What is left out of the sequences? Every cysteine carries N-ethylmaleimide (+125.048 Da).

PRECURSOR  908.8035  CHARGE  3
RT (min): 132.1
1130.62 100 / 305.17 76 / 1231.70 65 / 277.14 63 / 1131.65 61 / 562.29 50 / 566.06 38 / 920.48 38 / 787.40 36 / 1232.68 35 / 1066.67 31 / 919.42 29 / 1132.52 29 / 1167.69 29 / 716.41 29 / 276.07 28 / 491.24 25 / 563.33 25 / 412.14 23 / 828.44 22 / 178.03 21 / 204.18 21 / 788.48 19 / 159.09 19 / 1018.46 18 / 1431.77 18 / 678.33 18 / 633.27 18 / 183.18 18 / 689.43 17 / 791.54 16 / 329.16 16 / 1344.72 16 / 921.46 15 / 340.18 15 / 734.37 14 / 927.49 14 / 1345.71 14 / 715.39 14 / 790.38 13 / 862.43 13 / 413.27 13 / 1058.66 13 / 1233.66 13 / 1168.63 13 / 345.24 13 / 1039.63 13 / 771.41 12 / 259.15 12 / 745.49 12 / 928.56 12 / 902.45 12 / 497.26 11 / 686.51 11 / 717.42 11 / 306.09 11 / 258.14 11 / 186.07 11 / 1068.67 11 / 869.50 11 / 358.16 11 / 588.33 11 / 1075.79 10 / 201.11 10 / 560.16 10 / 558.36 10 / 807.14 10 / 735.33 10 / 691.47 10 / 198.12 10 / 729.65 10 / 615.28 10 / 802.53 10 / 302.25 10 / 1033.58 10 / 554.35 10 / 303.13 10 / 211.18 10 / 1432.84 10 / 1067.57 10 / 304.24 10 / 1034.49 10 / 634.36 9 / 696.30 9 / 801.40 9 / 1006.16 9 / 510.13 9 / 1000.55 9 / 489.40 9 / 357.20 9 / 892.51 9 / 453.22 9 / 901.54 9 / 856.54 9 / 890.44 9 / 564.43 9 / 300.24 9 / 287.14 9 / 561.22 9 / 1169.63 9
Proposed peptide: (+42.01)-YVWAATAGGVFQSITPIEIDM(+15.99)IVGK
How sure: probable, 90%
Elemental formula: C126H194N28O37S
Theoretical neutral mass: 2723.3880 Da
Error: +0.2 ppm
Bonds covered: 18 of 24
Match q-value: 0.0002
Taxon: Homo sapiens
Order taken from the database: Y1-V2, A7-G8, F11-Q12, M21-V23, G24-K25
Ions assigned: 1130.62 (y10), 305.17 (b2), 1231.70 (y11), 277.14 (a2), 1131.65 (y10 isotope), 562.29 (b4), 566.06 (y10 2+), 920.48 (y8), 787.40 (b7-H2O), 1232.68 (y11 isotope), 919.42 (b9), 716.41 (y13 2+ or b6-H2O), 491.24 (b3), 563.33 (y5), 204.18 (y2), 788.48 (b7-H2O isotope), 159.09 (immonium W), 1018.46 (b10), 1431.77 (y13), 678.33 (y6), 633.27 (b5), 791.54 (y7), 1344.72 (y12), 921.46 (y8 isotope), 734.37 (b6), 1345.71 (y12 isotope), 862.43 (b8), 615.28 (b5-H2O), 1033.58 (y9), 1432.84 (y13 isotope), 634.36 (b5 isotope), 564.43 (y5 isotope), 287.14 (b2-H2O)

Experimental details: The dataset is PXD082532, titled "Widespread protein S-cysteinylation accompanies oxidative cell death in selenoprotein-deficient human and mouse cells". Organisms in this study: Homo sapiens and Mus musculus. Sample conditions: extract: in-gel tryptic digest. The proteins had been digested by trypsin. Instrument used: Orbitrap Fusion Lumos. Fragmentation used: HCD. Expect fragment mass errors of up to 0.5 m/z.